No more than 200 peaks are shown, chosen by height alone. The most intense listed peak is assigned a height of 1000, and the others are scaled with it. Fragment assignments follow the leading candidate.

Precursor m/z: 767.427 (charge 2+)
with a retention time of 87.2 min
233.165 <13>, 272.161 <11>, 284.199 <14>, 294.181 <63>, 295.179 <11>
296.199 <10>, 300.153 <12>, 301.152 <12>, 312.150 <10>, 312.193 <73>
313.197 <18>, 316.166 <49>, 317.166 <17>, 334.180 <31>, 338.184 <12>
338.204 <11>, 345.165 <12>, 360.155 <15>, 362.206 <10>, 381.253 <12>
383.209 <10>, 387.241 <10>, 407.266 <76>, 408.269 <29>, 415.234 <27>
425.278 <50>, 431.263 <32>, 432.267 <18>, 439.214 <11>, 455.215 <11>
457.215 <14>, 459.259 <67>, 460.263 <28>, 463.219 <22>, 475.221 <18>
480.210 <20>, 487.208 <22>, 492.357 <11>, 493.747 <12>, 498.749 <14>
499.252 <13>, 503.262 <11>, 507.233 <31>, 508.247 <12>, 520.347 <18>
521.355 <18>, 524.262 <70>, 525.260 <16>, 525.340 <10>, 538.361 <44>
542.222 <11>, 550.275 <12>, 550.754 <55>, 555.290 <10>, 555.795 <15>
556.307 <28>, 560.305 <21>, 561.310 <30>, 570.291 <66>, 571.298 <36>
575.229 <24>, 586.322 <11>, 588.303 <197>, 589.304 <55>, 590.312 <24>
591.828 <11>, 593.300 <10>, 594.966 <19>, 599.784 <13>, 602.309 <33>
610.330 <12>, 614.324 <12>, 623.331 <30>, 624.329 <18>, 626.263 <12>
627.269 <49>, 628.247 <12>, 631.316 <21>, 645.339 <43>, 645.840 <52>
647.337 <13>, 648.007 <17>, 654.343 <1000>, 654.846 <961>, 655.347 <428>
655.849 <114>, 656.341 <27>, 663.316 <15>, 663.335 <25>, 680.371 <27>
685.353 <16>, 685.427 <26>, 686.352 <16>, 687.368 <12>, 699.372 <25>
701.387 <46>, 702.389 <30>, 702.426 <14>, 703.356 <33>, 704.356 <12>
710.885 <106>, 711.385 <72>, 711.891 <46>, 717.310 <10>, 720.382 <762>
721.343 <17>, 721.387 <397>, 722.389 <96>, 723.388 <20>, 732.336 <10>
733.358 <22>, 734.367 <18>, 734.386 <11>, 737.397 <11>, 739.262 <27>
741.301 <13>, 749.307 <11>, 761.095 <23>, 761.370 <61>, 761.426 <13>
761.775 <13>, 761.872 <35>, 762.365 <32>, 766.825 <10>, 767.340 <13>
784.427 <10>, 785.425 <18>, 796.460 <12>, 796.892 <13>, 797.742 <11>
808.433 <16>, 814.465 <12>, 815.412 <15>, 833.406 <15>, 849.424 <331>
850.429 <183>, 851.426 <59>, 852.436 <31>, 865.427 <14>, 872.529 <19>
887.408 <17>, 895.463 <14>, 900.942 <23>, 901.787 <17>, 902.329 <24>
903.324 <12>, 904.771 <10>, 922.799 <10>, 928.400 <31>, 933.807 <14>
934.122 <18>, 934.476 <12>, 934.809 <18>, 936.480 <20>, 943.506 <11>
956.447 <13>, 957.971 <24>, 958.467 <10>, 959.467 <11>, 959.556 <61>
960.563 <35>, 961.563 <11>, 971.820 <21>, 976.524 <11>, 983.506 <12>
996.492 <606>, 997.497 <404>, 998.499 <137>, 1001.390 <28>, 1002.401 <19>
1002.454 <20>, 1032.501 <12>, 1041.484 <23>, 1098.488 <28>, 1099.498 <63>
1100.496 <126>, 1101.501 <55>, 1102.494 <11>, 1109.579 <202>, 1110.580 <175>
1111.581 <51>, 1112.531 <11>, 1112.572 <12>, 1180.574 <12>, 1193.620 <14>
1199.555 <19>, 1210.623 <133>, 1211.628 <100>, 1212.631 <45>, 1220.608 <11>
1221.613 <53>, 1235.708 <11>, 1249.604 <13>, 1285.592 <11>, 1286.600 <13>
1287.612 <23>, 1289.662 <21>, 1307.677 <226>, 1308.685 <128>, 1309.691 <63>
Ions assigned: 654.343 (y10^2); 654.846 (y10^2 isotope); 720.382 (y5); 996.492 (y7); 655.347 (y10^2 2nd isotope); 997.497 (y7 isotope); 721.387 (y5 isotope); 849.424 (y6); 1307.677 (y10); 1109.579 (y8); 588.303 (int(PTLFE)); 850.429 (y6 isotope); 1110.580 (y8 isotope); 998.499 (y7 2nd isotope); 1210.623 (y9); 1308.685 (y10 isotope); 655.849 (y10^2 3rd isotope); 710.885 (y11^2); 1211.628 (y9 isotope); 722.389 (y5 2nd isotope); 407.266 (b4-18); 312.193 (int(LPT)); 711.385 (y11^2 isotope); 524.262 (y3); 459.259 (int(PTLF)); 1309.691 (y10 2nd isotope); 294.181 (int(LPT-18)); 851.426 (y6 2nd isotope); 589.304 (int(PTLFE) isotope); 645.840 (y10-18^2 isotope); 1111.581 (y8 2nd isotope); 425.278 (b4); 711.891 (y11^2 2nd isotope); 1212.631 (y9 2nd isotope); 538.361 (b5); 645.339 (y10-18^2); 703.356 (y5-17); 852.436 (y6 3rd isotope); 507.233 (y3-17); 623.331 (y4); 408.269 (b4-18 isotope); 460.263 (int(PTLF) isotope); 685.427 (b6); 590.312 (int(PTLFE) 2nd isotope); 1289.662 (y10-18); 723.388 (y5 3rd isotope); 624.329 (y4 isotope); 520.347 (b5-18); 313.197 (int(LPT) isotope); 525.260 (y3 isotope); 685.353 (int(PTLFEP)); 498.749 (y7^2); 499.252 (y7^2 isotope); 814.465 (b7); 704.356 (y5-17 isotope); 338.184 (y2); 796.460 (b7-18); 383.209 (int(PVW)); 555.290 (y8^2); 362.206 (int(TLF))
Putative peptide: ILPTLFEPVWYR (high)
Elemental formula: C77H112N16O17; Monoisotopic mass: 1532.8391 Da; Cleavages seen: 10 of 11; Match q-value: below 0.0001; Observed mass: 1532.839 Da; Residues whose order the peaks leave open: Y11-R12

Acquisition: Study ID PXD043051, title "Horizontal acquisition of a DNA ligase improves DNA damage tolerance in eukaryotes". The analysed material came from Adineta vaga. The sample: material: whole animal soluble protein extract. Digestion: trypsin. Mass spectrometer used: timsTOF Pro.